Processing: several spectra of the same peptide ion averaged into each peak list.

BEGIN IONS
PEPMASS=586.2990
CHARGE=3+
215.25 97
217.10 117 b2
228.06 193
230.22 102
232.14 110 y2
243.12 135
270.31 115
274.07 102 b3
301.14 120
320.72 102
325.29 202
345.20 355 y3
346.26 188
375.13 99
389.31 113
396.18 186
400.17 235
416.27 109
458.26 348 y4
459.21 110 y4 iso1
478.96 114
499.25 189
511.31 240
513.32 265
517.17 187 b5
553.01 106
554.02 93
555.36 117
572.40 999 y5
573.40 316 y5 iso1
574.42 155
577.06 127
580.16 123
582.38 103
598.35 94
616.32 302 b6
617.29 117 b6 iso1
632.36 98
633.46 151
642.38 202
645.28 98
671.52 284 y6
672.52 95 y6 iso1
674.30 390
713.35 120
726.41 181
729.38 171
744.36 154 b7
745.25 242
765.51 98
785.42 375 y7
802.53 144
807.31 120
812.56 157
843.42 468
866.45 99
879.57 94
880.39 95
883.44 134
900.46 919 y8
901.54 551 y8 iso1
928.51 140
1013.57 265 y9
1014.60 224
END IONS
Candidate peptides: {"TDGDQVQIN[Deamidated]NVNILGR": "probable", "TDGDQVQINN[Deamidated]VNILGR": "unlikely"}
Modified residues: deamidation on N9 | Molecular formula: C72H121N23O28 | Bond coverage: 12 of 15 | Protein match: Putative acyl-CoA thioester hydrolase YbhC (ybhC, P46130) | Position in protein: 235-250 | Order taken from the database: T1-D2, D4-Q5, G15-R16

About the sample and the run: Derived from Escherichia coli. Fragmentation mode: HCD. MS2 resolution: low (0.5 m/z tolerance).